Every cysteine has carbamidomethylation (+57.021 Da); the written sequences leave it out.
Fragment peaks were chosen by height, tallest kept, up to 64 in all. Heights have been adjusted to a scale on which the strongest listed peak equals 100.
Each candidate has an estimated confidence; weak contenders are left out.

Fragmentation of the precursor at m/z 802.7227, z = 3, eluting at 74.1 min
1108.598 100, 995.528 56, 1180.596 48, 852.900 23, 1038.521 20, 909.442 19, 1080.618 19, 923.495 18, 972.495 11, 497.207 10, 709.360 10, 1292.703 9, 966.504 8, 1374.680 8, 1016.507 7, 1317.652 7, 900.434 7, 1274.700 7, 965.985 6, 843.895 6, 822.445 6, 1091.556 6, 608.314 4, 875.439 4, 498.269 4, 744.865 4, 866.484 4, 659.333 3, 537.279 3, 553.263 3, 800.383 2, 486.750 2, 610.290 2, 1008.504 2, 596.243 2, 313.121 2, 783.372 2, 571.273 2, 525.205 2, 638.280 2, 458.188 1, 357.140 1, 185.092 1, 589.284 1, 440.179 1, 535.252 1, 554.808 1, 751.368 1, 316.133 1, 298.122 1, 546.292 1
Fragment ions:
ion	m/z
b4-18	357.140
b5-18	458.188
y4	537.279
b6-18	571.273
b6	589.284
y5	608.314
y12^2	659.333
y6	709.360
y14^2	744.865
y15-18^2	800.383
y7	822.445
y16-18^2	843.895
y16^2	852.900
b9-18	900.434
y17^2	909.442
y8	923.495
y18^2	965.985
y19^2	1016.507
y9	1038.521
y10-18	1091.556
y11	1180.596
y12	1317.652
y13	1374.680
Possible identities:
* GN(+0.98)TTTLISENGHAADTLTATNFR - 0.95
Calculated monoisotopic mass: 2405.1459 Da | Intensity explained: 45% | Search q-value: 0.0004 | Source protein: Latent-transforming growth factor beta-binding protein 1 (LTBP1, Q14766) | Protein's organism: Homo sapiens

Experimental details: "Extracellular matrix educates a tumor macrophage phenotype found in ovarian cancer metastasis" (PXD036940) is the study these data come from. The origin of the sample is Homo sapiens. Sample details: clinical group: ovarian cancer metastasis; extract: ECM enrichment, urea solubilization, trypsin digest. Peptides were generated by digestion with trypsin. Instrument for these spectra: Q Exactive.